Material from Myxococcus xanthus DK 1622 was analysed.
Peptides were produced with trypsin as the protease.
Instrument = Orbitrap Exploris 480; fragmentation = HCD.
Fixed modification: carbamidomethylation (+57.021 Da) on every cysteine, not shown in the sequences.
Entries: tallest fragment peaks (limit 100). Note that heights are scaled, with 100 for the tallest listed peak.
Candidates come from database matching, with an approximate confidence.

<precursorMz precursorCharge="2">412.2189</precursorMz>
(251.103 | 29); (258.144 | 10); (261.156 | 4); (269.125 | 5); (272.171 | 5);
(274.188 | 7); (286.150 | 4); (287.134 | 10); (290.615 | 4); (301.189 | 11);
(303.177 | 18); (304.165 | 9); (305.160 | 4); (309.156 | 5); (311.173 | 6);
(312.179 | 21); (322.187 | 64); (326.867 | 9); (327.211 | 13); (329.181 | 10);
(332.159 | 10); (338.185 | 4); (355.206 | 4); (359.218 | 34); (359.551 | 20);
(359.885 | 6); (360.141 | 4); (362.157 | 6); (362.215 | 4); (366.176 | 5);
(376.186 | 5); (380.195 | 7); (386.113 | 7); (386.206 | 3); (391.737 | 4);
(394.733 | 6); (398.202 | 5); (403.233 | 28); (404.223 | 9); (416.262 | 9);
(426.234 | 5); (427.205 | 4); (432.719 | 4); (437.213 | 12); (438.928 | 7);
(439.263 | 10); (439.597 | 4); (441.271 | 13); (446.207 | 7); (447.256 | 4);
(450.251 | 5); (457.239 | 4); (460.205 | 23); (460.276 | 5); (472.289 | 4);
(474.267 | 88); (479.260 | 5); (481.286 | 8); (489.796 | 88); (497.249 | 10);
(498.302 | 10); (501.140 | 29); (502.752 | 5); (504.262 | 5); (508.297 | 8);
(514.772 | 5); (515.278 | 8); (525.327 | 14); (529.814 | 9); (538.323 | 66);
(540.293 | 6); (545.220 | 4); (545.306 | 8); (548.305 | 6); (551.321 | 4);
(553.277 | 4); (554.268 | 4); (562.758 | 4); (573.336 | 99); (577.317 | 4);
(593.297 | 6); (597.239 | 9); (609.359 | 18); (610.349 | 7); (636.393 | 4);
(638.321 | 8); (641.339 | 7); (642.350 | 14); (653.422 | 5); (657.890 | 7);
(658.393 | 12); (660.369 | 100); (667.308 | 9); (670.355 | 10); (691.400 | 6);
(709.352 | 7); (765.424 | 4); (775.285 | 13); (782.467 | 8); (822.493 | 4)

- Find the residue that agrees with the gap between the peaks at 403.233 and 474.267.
  The two peaks differ by 71.034; this matches alanine (A), residue mass 71.037.

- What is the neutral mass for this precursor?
  The value is 822.423 Da, the product of (m/z − 1.00728) and 2.

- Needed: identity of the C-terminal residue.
  That is arginine (R).

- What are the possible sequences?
  YSVAVER
Estimated probability: 0.99
Also possible: none

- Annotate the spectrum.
  b2	251.103
int(SVA)	258.144
y2-H2O	286.150
y2-NH3	287.134
y2	304.165
b3-H2O	332.159
y3-NH3	386.206
y3	403.233
y4-NH3	457.239
y4	474.267
y5	573.336
y6	660.369
Probable second peptide in the scan: ASAVPAAPPVEKPRPR, charge 4, m/z 411.49; its peaks: y2 272.171, b4 329.181, b5 426.234, y4 525.327, y5 653.422, y6 782.467